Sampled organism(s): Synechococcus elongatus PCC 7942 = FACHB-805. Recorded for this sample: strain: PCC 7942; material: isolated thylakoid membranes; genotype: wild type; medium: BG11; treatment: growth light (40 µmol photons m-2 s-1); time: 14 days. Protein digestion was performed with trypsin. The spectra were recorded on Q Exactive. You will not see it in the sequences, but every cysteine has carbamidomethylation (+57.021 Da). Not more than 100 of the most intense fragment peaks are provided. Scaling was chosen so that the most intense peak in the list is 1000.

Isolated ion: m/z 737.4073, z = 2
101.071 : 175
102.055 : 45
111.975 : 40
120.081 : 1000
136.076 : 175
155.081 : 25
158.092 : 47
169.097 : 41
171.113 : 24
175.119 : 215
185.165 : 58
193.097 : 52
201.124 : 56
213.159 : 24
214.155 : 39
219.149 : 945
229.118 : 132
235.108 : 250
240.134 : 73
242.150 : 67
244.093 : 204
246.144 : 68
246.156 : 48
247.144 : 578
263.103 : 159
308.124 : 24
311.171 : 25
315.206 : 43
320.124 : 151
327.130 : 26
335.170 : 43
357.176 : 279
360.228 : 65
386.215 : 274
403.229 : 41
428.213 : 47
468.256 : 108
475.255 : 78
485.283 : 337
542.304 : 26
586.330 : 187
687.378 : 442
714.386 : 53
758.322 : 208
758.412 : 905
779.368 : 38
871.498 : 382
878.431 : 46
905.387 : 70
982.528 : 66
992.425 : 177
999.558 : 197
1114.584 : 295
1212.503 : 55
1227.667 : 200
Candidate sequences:
- FVLDQLATTPAAAR | confident, 99%
PTMs: none
Chemical formula: C66H108N18O20
Mass error: +0.9 ppm
Cleavages seen: 10 of 13
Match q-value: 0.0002
Taxon: Synechococcus elongatus
Measured neutral mass: 1472.800 Da
Fragment ions: [(101.071, "immonium Q"), (120.081, "immonium F"), (158.092, "y1-NH3"), (169.097, "internal PA"), (175.119, "y1"), (185.165, "internal VL-CO"), (201.124, "internal LD-CO"), (213.159, "internal VL"), (214.155, "internal QL-CO"), (219.149, "a2"), (229.118, "internal LD"), (240.134, "internal PAA"), (242.150, "internal QL"), (244.093, "internal DQ"), (246.156, "y2"), (247.144, "b2"), (311.171, "internal PAAA"), (357.176, "internal LDQ"), (360.228, "b3"), (428.213, "internal DQLA"), (468.256, "y5-NH3"), (475.255, "b4"), (485.283, "y5"), (586.330, "y6"), (687.378, "y7"), (758.412, "y8"), (871.498, "y9"), (982.528, "y10-NH3"), (999.558, "y10"), (1114.584, "y11"), (1227.667, "y12")]
Another precursor seems to contribute: DFGYSFPCDGPGR/2 at m/z 737.81, with b2 263.103, b3 320.124, y4 386.215, y7 758.322, y8 905.387, y9 992.425, y11 1212.503